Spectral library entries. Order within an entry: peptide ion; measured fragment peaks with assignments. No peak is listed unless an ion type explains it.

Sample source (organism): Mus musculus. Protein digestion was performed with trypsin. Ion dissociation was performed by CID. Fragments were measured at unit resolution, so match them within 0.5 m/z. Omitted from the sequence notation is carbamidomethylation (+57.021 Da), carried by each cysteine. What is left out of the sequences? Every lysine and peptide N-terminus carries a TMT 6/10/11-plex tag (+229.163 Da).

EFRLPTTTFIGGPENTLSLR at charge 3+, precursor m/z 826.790
465.16	0.098 y8^2
588.44	0.185 b8^2
662.01	0.641 b3 or b9^2
703.14	0.109 y6
718.84	0.563 b10^2
746.69	0.137 b11^2
775.30	0.214 b4 or b12^2
814.85	0.083 b13-H2O^2
888.69	0.200 b14^2
929.28	0.171 y8
930.35	0.085 y8 13C
986.37	0.190 y9
1043.22	1.000 y10
1096.42	0.090 b18^2
1156.35	0.139 y11
Match confidence: almost certain, 99%

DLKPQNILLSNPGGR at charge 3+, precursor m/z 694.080
408.26	0.252 b3^2
520.87	0.106 y10^2 or b5^2
577.85	0.489 b6^2
587.20	0.273 y6
634.32	1.000 b7^2
688.20	0.723 precursor-H2O^3
700.14	0.166 y7
747.49	0.197 b9^2
790.89	0.187 b10^2
813.18	0.350 y8
848.00	0.299 b11^2
868.41	0.379 y14^2
926.44	0.193 y9
1265.53	0.109 y12
Match confidence: almost certain, 99%

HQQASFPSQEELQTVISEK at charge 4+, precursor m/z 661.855
376.21	0.343 y1
377.19	0.124 y1 13C
505.21	0.255 y2
506.13	0.079 y2 13C
592.14	0.306 y3
593.15	0.073 y3 13C
685.09	1.000 b10^2
687.36	0.052 y4-H2O
705.15	0.453 y4
706.14	0.167 y4 13C
870.39	0.059 b13^2
921.09	0.061 b14^2
970.60	0.359 b15^2
Match confidence: almost certain, 99%